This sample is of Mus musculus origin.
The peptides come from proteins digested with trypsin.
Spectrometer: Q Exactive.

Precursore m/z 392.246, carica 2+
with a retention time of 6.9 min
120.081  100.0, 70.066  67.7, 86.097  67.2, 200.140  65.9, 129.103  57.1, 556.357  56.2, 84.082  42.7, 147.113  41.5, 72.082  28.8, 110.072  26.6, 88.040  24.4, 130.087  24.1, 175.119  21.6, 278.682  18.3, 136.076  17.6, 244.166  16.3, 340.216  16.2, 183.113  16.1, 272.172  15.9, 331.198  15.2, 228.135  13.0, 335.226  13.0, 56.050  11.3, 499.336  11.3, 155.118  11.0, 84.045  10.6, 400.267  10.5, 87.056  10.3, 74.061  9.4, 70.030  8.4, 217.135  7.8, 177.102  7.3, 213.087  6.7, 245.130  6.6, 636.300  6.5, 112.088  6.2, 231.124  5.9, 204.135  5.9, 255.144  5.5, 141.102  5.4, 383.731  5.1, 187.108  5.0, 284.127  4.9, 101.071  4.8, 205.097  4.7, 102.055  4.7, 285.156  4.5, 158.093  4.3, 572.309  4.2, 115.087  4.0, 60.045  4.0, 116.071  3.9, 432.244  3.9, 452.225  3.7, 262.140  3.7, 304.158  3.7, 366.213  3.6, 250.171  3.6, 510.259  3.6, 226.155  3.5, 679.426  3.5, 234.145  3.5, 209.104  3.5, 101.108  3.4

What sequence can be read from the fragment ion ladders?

Taking the precursor at m/z 392.246 with its charge of 2+, we get a neutral mass of 782.477 Da.

The y ions, taken from the C-terminus, build up from water plus a proton (19.018):
y1 175.119: +156.101 = R
y2 272.172: +97.053 = P
y3 400.267: +128.095 = K
y4 499.336: +99.069 = V
y5 556.357: +57.021 = G
From: last y ion; to: whole peptide (MH+); difference: 227.13 = perhaps A + R, or L/I + N, or Q + V (order unknown)

b series, reading in from the N-terminus, initial value a proton (1.007):
b2 228.135: +227.128 = perhaps A + R, or L/I + N, or Q + V (order unknown)
b3 285.156: +57.021 = G

What the steps support is [227.128]GVKPR; they leave the rest open.

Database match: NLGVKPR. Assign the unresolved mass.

NL accounts for the 227.128 gap (calc. 227.127).
Calculated mass 782.476 Da; observed 782.477 Da.

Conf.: 99%
Peak identities: immonium P 70.066, immonium V 72.082, immonium K-NH3 84.082, immonium L/I 86.097, a1 87.056, immonium K 101.108, immonium R-NH3 112.088, y1-NH3 158.093, y1 175.119, a2 200.140, int(KP) 226.155, b2 228.135, y4++ 250.171, y2-NH3 255.144, y2 272.172, y5++ 278.682, b3 285.156, y6++ 335.226, b4-H2O 366.213, precursor-NH3++ 383.731, y3 400.267, y4 499.336, y5 556.357